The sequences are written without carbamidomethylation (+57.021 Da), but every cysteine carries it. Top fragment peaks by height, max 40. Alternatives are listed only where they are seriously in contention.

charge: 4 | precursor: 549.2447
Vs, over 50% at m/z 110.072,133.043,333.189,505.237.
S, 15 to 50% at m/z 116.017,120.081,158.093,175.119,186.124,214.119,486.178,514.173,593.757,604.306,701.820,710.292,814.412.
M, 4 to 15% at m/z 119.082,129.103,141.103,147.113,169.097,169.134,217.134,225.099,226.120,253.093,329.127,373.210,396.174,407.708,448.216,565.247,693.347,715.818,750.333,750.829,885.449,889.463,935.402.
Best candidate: TCDHPVPQHGGPFCVGDGTR, 99%
Molecular formula: C91H136N30O30S2
Calculated monoisotopic mass: 2192.9480 Da
Matched intensity: 69%
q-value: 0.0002
Measured neutral mass: 2192.950 Da
Order not shown by the fragments: T1-H4, P5-V6, P7-Q8, H9-G10, P12-F13, G18-T19
Peak labels: 175.119 y1, 333.189 y3, 448.216 y4, 505.237 y5, 604.306 y6, 514.173 b4, 710.292 b6, 935.402 b8, 565.247 b10(2+), 593.757 b11(2+), 396.174 b11(3+), 715.818 b13(2+), 158.093 y1-NH3, 486.178 a4, 225.099 internal-DH-CO, 226.120 internal-PQ, 253.093 internal-DH, 110.072 H immonium, 120.081 F immonium, 133.043 C(cam) immonium

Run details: Proteins were digested with trypsin. Measured on Q Exactive (HCD).